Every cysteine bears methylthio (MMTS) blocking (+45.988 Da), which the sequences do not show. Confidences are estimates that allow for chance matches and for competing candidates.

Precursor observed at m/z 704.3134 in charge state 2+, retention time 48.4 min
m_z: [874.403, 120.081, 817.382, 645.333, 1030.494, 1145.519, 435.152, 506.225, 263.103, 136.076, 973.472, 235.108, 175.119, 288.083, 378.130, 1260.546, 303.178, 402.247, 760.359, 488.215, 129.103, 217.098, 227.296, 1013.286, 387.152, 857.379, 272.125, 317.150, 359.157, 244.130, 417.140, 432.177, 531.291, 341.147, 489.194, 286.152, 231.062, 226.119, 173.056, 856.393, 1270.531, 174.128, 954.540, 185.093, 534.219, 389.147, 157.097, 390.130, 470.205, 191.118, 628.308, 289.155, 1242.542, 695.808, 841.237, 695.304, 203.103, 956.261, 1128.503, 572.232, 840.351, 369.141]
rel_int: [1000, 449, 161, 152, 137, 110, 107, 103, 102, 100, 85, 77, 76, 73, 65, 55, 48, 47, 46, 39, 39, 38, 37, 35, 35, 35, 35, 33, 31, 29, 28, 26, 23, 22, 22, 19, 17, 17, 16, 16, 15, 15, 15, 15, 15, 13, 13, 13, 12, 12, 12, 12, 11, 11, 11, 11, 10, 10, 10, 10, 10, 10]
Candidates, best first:
1. FDDGVGGDNEVQR, 99%
PTMs: none | Monoisotopic mass: 1406.6062 Da | Error: +4.3 ppm | Intensity explained: 84% | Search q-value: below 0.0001 | Observed mass: 1406.612 Da | Stretches of unproven order: none
Annotated peaks:
* 120.081 = immonium F
* 129.103 = internal GV-CO
* 157.097 = internal GV
* 173.056 = internal DG
* 175.119 = y1
* 231.062 = internal DD
* 235.108 = a2
* 263.103 = b2
* 272.125 = internal DGV
* 286.152 = y2-NH3
* 288.083 = internal DDG
* 303.178 = y2
* 378.130 = b3
* 387.152 = internal DDGV
* 402.247 = y3
* 417.140 = b4-H2O
* 435.152 = b4
* 506.225 = a5
* 531.291 = y4
* 534.219 = b5
* 628.308 = y5-NH3
* 645.333 = y5
* 695.304 = parent-H2O++
* 695.808 = parent-H2O++ isotope
* 760.359 = y6
* 817.382 = y7
* 856.393 = y8-H2O
* 857.379 = y8-NH3
* 874.403 = y8
* 973.472 = y9
* 1030.494 = y10
* 1128.503 = y11-NH3
* 1145.519 = y11
* 1242.542 = y12-H2O
* 1260.546 = y12

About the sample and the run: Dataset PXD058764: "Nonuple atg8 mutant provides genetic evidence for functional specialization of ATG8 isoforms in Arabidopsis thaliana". Source species: Arabidopsis thaliana. Digestion enzyme: trypsin. The instrument was Orbitrap Exploris 480, and the fragmentation method was HCD.